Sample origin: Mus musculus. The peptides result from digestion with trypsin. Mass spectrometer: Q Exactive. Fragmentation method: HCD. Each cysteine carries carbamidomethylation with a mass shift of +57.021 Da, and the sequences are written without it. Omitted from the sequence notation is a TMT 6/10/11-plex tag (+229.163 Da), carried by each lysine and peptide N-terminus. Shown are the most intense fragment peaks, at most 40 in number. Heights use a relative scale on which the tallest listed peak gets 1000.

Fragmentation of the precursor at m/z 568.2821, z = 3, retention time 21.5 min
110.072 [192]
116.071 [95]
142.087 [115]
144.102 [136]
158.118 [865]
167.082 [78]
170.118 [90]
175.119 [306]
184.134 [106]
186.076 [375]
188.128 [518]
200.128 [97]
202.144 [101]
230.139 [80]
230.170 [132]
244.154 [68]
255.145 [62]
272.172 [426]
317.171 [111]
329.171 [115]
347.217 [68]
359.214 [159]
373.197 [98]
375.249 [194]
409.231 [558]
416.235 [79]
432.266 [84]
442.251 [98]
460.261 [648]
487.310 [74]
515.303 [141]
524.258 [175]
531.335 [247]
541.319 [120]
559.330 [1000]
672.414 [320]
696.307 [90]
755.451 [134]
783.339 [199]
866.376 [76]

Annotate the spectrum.
175.119,y1 +R
272.172,y2 +P
409.231,y3 +H
524.258,y4 +D
696.307,y6 +GD
783.339,y7 +S
359.214,b1 +E
460.261,b2 +T
559.330,b3 +V
672.414,b4 +I
255.145,y2-NH3
866.376,y8-CH4SO
442.251,b2-H2O
541.319,b3-H2O
755.451,b5-H2O
432.266,a2
531.335,a3
110.072,H immonium
230.170,cleaved tag

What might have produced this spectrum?
#1 ETVITM(+15.99)SGDDHPR: firm

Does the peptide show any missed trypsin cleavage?
None were missed.

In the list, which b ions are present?
b1, b2, b3 and b4.

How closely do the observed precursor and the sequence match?
Theoretical m/z = 568.2804, thus error = +2.9 ppm.

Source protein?
Prolow-density lipoprotein receptor-related protein 1 (Lrp1, Q91ZX7), residues 2324 to 2336.